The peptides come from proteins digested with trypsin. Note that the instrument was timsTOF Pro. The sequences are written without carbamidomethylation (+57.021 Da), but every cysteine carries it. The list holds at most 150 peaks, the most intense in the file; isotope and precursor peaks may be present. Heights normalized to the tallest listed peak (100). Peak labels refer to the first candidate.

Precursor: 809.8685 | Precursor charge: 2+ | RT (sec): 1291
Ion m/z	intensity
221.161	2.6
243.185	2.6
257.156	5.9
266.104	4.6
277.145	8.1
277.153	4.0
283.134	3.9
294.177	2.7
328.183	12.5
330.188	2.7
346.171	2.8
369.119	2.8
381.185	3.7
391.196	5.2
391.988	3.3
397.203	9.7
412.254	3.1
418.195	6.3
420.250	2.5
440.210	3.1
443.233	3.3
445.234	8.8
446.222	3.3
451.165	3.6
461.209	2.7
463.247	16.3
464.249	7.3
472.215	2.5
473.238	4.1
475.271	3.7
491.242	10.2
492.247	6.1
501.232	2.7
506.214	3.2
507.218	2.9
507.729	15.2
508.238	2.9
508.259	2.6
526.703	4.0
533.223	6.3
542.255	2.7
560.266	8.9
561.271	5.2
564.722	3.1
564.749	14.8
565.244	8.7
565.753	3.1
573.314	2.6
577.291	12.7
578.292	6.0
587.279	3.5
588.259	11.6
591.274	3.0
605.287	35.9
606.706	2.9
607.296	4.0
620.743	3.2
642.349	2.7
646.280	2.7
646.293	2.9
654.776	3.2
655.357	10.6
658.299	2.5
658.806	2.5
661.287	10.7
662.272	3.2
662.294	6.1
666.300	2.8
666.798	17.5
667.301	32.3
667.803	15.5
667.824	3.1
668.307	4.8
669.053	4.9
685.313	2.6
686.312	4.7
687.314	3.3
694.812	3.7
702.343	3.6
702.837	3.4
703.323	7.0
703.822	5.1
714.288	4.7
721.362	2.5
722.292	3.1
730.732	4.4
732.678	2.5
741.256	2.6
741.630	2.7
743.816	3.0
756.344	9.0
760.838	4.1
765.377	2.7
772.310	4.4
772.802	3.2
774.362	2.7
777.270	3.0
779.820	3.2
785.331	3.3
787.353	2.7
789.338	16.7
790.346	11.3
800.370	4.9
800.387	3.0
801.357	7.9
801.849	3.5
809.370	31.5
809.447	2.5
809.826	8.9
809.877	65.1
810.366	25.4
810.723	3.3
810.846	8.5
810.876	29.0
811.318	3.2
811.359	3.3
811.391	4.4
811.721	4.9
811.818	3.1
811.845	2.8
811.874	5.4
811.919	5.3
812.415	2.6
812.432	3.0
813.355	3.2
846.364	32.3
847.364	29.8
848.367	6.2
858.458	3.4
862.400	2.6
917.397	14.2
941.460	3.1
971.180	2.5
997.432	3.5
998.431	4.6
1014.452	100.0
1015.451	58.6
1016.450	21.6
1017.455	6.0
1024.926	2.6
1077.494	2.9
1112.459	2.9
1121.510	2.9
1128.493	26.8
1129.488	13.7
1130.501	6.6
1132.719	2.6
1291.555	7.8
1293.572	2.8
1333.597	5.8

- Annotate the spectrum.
  y4 (533.223), y5 +Q (661.287), y6 +Q (789.338), y7 +G (846.364), y8 +A (917.397), y9 +P (1014.452), y9^2 (507.729), y10 +N (1128.493), y10^2 (564.749), y11 +Y (1291.555), y11^2 (646.280), b3 +VDL (328.183), b4 +Y (491.242), b5 +N (605.287), b6 +P (702.343), y6-NH3 (772.310), y9-NH3 (997.432), b4-H2O (473.238), b5-H2O (587.279), b5-NH3 (588.259), b6-NH3 (685.313), b7-NH3 (756.344), a5 (577.291), precursor-NH3^2 (801.357), internal-LY (277.153), internal-LYN (391.196), b4+i (492.247), a5+i (578.292), y5+i (662.294), y6+i (790.346), y7+i (847.364), y7+2i (848.367), y9+i (1015.451), y9+2i (1016.450), y9+3i (1017.455), y10+i (1129.488), y10+2i (1130.501)

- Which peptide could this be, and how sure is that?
  * VDLYNPAGQQDQDR | near certain, 99%

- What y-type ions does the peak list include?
  y4, y5, y6, y7, y8, y9, y10 and y11.

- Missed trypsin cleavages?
  The peptide contains none.

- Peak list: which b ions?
  b3, b4, b5 and b6.

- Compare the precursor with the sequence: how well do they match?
  theoretical_mz=809.8764; error=-9.8 ppm.